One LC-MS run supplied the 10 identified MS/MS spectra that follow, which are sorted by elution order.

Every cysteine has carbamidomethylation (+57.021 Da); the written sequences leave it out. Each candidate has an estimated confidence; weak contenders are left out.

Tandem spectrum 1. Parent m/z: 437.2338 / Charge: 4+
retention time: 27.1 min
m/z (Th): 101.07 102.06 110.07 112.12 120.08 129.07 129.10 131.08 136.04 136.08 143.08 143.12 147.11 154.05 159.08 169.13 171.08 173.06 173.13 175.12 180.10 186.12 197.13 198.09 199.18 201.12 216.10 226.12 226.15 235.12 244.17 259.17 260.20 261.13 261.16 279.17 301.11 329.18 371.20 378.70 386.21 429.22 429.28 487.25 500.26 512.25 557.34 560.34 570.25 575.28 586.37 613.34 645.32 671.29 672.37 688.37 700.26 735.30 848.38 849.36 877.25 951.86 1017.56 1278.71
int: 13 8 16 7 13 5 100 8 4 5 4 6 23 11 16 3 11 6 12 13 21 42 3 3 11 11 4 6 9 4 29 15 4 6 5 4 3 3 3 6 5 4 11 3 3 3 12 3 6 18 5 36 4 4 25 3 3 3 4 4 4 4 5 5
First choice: IDKENTM[Oxidation]IIDGAGKPK
Est. probability: 90%
From protein: Chaperonin GroEL (groEL, S5ZQ70) | Protein positions: 324-339
Marked peaks: y1 = 147.11; y2 = 244.17; y4 = 429.28; y6 = 557.34; y6++ = 279.17; y7 = 672.37; b7 = 848.38; y1-H2O = 129.10; y2-H2O = 226.15; b4-NH3++ = 235.12; a2 = 201.12; imm(E) = 102.06

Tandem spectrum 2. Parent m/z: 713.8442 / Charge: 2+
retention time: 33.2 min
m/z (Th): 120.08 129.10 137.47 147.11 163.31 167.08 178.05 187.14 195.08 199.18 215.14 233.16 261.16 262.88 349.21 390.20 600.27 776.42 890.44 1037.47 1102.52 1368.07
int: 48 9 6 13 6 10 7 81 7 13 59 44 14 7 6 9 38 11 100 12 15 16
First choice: IFEM[Oxidation]PVESETTK
Est. probability: 90%
From protein: Alpha-2-macroglobulin domain-containing protein (TPE_2584, S6A540) | Protein positions: 1674-1685
Marked peaks: y1 = 147.11; y3 = 349.21; y8 = 890.44; y9 = 1037.47; b2 = 261.16; b3 = 390.20; y1-H2O = 129.10; a2 = 233.16; imm(F) = 120.08

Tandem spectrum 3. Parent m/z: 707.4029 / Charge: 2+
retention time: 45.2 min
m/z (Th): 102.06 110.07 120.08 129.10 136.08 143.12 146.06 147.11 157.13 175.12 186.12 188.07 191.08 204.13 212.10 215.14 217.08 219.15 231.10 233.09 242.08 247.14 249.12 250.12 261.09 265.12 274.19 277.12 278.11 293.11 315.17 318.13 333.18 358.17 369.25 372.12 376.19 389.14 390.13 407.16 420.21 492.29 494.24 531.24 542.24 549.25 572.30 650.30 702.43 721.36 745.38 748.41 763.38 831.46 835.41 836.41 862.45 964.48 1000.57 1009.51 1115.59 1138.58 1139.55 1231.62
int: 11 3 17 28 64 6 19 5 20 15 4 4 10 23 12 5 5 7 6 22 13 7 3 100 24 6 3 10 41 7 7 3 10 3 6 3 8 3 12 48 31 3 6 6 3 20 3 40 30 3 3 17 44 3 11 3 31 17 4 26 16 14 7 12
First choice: GIKDEEILIEVR
Est. probability: 90%
From protein: aminomethyltransferase (gcvT, S5ZVJ4) | Protein positions: 327-338
Marked peaks: y1 = 175.12; y2 = 274.19; y8 = 1000.57; y9 = 1115.59; a2 = 143.12; imm(E) = 102.06
Likely co-fragmented peptide: NYEFVLTESEGK, 2+, precursor 708.34. Ions: y1 = 147.11; y2 = 204.13; b2 = 278.11; y3 = 333.18; b3 = 407.16; y4 = 420.21; y5 = 549.25; y6 = 650.30; y7 = 763.38; y8 = 862.45; y9 = 1009.51

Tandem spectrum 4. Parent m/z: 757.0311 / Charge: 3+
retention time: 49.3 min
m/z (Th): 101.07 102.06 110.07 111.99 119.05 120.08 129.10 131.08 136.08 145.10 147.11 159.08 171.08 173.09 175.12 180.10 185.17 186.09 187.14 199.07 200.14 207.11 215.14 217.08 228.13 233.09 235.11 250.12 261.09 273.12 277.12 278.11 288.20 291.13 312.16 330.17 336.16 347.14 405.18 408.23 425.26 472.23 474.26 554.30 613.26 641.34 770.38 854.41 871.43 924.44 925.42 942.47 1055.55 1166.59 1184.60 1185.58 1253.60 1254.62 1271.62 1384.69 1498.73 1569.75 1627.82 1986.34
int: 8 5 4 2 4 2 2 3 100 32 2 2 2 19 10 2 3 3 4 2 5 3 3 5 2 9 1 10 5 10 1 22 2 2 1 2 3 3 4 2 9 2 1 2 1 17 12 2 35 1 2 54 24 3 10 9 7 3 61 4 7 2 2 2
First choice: TAYNYSANISEIATESEHLR
Est. probability: 99%
From protein: Lipopolysaccharide biosynthesis protein (TPE_1068, S6A8C0) | Protein positions: 228-247
Marked peaks: y1 = 175.12; y2 = 288.20; y3 = 425.26; y4 = 554.30; y5 = 641.34; y6 = 770.38; y7 = 871.43; y8 = 942.47; y9 = 1055.55; y10 = 1184.60; y11 = 1271.62; y12 = 1384.69; b2 = 173.09; b3 = 336.16; b5 = 613.26; y3-NH3 = 408.23; y7-NH3 = 854.41; y10-H2O = 1166.59; a2 = 145.10; SA-CO internal = 131.08; SA internal = 159.08; AN internal = 186.09; SE-H2O internal = 199.07; NI-CO internal = 200.14; AY-CO internal = 207.11; SE internal = 217.08; NI internal = 228.13; AY internal = 235.11; YN-CO internal = 250.12; SAN internal = 273.12; YN internal = 278.11; ISE-H2O internal = 312.16; ISE internal = 330.17; imm(E) = 102.06; imm(H) = 110.07; imm(Y) = 136.08

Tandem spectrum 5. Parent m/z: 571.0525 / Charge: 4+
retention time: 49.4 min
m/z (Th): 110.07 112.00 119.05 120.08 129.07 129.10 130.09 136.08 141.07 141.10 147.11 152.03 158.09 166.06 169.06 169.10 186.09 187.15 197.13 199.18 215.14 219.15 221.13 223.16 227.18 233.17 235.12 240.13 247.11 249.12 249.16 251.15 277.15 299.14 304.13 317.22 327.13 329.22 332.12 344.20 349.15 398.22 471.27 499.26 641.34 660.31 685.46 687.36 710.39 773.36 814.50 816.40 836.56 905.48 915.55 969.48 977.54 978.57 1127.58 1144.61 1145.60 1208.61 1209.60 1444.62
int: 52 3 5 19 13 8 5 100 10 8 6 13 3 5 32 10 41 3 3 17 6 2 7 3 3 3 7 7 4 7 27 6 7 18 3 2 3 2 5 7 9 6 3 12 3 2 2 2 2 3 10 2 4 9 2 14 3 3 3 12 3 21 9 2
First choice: GQYLITFIHPAAPVNHEM[Oxidation]VK
Est. probability: 90%
From protein: proton-translocating NAD(P)(+) transhydrogenase (TPE_1738, S5ZNP3) | Protein positions: 85-104
Marked peaks: y1 = 147.11; y6 = 773.36; y8 = 969.48; y11 = 1208.61; b2 = 186.09; b3 = 349.15; y1-H2O = 129.10; y1-NH3 = 130.09; y3-CH4SO = 329.22; y11-CH4SO = 1144.61; b2-NH3 = 169.06; b3-NH3 = 332.12; a2 = 158.09; PA-CO internal = 141.10; PA internal = 169.10; IT-CO internal = 187.15; PV internal = 197.13; LI-CO internal = 199.18; IT internal = 215.14; TF-CO internal = 221.13; IH-CO internal = 223.16; LI internal = 227.18; HP internal = 235.12; PAA internal = 240.13; TF internal = 249.12; YL-CO internal = 249.16; IH internal = 251.15; YL internal = 277.15; FIH internal = 398.22; TFIH internal = 499.26; imm(F) = 120.08; imm(Y) = 136.08

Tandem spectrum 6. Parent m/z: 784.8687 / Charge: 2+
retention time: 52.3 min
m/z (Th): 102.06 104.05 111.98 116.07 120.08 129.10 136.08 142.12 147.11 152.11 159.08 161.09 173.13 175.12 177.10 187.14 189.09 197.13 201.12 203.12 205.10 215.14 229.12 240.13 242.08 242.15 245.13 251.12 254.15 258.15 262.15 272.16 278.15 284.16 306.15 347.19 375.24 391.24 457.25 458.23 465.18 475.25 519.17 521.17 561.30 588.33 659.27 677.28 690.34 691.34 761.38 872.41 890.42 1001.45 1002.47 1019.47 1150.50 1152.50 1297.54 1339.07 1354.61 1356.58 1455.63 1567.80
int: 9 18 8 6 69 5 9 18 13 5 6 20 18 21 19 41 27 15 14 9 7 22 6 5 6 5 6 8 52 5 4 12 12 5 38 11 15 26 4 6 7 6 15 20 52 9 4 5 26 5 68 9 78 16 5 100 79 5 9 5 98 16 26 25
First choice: ITGFMEEAEGELSR
Est. probability: 99%
From protein: Trypsin domain-containing protein (TPE_2799, S6A5D3) | Protein positions: 37-50
Marked peaks: y1 = 175.12; y2 = 262.15; y3 = 375.24; y5 = 561.30; y6 = 690.34; y7 = 761.38; y8 = 890.42; y9 = 1019.47; y10 = 1150.50; y12 = 1354.61; b2 = 215.14; b3 = 272.16; y2-NH3 = 245.13; y8-H2O = 872.41; y9-H2O = 1001.45; b2-H2O = 197.13; b3-H2O = 254.15; a2 = 187.14; TG internal = 159.08; LS-CO internal = 173.13; GF-CO internal = 177.10; LS internal = 201.12; GF internal = 205.10; TGF internal = 306.15; imm(E) = 102.06; imm(M) = 104.05; imm(F) = 120.08

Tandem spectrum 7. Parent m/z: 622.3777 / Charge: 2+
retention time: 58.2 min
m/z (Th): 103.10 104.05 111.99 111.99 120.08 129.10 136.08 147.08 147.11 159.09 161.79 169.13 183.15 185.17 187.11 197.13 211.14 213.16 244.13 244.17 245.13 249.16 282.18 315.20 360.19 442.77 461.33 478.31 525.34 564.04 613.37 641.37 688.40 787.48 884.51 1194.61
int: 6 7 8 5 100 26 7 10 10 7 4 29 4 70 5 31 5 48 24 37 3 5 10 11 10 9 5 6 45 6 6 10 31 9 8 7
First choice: VIFPVYPLAPK
Est. probability: 99%
From protein: Esterase (copY, S6A985) | Protein positions: 139-149
Marked peaks: y1 = 147.11; y2 = 244.17; y3 = 315.20; y5 = 525.34; y6 = 688.40; y7 = 787.48; y8++ = 442.77; b2 = 213.16; y1-H2O = 129.10; a2 = 185.17; precursor-H2O++ = 613.37; PV-CO internal = 169.13; PL-CO internal = 183.15; PV internal = 197.13; PL internal = 211.14; FP internal = 245.13; PLA internal = 282.18; PVY internal = 360.19; PVYPLA internal = 641.37; imm(F) = 120.08; imm(Y) = 136.08

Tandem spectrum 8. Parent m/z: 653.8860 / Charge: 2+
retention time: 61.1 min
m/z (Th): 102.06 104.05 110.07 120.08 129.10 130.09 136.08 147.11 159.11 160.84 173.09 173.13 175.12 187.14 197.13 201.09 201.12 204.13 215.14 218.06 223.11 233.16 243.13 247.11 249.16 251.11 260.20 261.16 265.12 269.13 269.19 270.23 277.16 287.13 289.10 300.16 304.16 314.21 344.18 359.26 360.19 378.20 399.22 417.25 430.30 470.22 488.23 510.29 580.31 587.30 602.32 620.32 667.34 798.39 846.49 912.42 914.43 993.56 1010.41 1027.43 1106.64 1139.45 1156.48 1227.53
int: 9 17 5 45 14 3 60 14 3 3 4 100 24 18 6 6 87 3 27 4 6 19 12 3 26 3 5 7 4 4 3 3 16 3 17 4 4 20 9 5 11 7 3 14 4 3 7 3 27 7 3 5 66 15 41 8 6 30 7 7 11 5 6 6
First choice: SLLFSTDIAVIK
Est. probability: 99%
From protein: Hydrolase (TPE_0886, S5ZLC7) | Protein positions: 42-53
Marked peaks: y1 = 147.11; y2 = 260.20; y3 = 359.26; y4 = 430.30; y8 = 846.49; y9 = 993.56; y10 = 1106.64; b2 = 201.12; b3 = 314.21; y1-H2O = 129.10; y1-NH3 = 130.09; a2 = 173.13; DIA internal = 300.16; DIAV internal = 399.22; imm(F) = 120.08
Likely co-fragmented peptide: IYTIEIAEDNMSYLER, 3+, precursor 653.99. Ions: y1 = 175.12; b2 = 277.16; y2 = 304.16; b3 = 378.20; y3 = 417.25; y4 = 580.31; b5 = 620.32; y5 = 667.34; y7 = 912.42; y10 = 1227.53

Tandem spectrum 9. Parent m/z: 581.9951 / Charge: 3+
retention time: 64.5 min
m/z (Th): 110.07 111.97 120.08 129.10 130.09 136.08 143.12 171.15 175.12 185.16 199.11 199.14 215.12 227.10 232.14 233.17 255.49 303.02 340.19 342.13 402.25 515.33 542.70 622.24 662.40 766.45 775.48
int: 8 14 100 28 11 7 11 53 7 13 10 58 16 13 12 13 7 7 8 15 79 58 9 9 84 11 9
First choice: VVLPEDGATSIFIGIGR
Est. probability: 90%
From protein: DbpA RNA-binding protein (TPE_1195, S5ZU45) | Protein positions: 96-112
Marked peaks: y1 = 175.12; y2 = 232.14; y4 = 402.25; y5 = 515.33; y6 = 662.40; y7 = 775.48; b2 = 199.14; y2-NH3 = 215.12; a2 = 171.15; PE-CO internal = 199.11; PE internal = 227.10; LPE internal = 340.19; PED internal = 342.13; imm(F) = 120.08

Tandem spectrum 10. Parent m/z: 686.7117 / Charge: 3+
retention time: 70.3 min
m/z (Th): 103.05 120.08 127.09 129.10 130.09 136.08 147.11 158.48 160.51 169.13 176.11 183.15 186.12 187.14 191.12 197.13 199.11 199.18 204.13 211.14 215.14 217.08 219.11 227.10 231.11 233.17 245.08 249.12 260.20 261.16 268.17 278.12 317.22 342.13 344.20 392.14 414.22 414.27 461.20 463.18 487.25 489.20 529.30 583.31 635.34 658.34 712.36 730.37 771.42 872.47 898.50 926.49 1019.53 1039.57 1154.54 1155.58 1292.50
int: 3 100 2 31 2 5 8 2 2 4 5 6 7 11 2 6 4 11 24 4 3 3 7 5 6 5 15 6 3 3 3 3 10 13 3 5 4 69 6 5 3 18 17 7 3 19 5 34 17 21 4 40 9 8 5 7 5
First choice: KLPEDFPVIFTLEDPLGK
Est. probability: 99%
From protein: Alpha-2-macroglobulin domain-containing protein (TPE_2584, S6A540) | Protein positions: 659-676
Marked peaks: y1 = 147.11; y2 = 204.13; y3 = 317.22; y4 = 414.27; y5 = 529.30; y6 = 658.34; y7 = 771.42; y8 = 872.47; y9 = 1019.53; b5 = 583.31; b6 = 730.37; b7++ = 414.22; b8 = 926.49; b9 = 1039.57; y1-H2O = 129.10; y1-NH3 = 130.09; y2-H2O = 186.12; b6-H2O = 712.36; b11-H2O++ = 635.34; a8 = 898.50; PV-CO internal = 169.13; LP-CO internal = 183.15; TL-CO internal = 187.14; PV internal = 197.13; PE-CO internal = 199.11; LP internal = 211.14; TL internal = 215.14; ED-CO internal = 217.08; PE internal = 227.10; FT-H2O internal = 231.11; IF-CO internal = 233.17; ED internal = 245.08; FT internal = 249.12; IF internal = 261.16; PLG internal = 268.17; PED internal = 342.13; FPV internal = 344.20; EDF internal = 392.14; PEDF internal = 489.20; imm(F) = 120.08

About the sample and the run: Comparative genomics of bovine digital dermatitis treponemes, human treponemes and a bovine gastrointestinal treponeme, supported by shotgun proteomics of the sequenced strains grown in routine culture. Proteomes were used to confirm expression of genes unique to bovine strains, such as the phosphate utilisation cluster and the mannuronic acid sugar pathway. Conditions of this sample: organism: Treponema pedis; material: cell pellet. Enzymatic digestion was performed using trypsin. MS instrument: Q Exactive.